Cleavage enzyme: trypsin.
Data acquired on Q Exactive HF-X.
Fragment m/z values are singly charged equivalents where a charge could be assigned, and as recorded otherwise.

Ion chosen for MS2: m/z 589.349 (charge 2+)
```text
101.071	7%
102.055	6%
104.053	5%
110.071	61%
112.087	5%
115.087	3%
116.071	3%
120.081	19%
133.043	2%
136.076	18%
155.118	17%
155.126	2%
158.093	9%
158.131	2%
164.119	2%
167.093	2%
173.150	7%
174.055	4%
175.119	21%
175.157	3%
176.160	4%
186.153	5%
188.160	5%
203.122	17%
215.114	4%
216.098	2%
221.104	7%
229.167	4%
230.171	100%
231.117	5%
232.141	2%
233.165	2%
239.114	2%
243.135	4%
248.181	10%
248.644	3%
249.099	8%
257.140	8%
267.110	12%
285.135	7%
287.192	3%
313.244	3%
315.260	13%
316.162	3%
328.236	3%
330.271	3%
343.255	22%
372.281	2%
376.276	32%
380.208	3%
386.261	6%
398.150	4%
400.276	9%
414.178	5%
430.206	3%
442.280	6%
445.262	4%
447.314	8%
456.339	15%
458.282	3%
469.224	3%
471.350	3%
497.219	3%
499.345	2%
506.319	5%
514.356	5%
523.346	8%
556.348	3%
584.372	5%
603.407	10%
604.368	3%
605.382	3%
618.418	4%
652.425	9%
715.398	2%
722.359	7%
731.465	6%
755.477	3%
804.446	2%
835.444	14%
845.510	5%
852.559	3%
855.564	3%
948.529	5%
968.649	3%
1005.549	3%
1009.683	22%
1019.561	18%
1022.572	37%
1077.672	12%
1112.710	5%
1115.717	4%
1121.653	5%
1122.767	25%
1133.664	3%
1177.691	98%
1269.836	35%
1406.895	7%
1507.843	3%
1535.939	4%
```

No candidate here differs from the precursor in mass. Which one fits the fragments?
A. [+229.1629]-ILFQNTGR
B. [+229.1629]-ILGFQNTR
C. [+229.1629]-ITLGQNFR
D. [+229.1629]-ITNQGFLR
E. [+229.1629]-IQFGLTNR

The peptide is [+229.1629]-ILFQNTGR (A). Series b and y, matched ions: 9 for A, 5 for B, 3 for C, 3 for D and 3 for E.

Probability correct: 0.99
Peaks accounted for:
  175.119 y(1)
  232.141 y(2)
  722.359 y(6)
  835.444 y(7)
  343.255 b(1)
  456.339 b(2)
  603.407 b(3)
  731.465 b(4)
  845.510 b(5)
  158.093 y(1)-NH3
  215.114 y(2)-NH3
  316.162 y(3)-NH3
  430.206 y(4)-NH3
  315.260 a(1)
  1177.691 precursor
  101.071 Imm-Q
  112.087 Imm-R-NH3
  120.081 Imm-F
  230.171 whole tag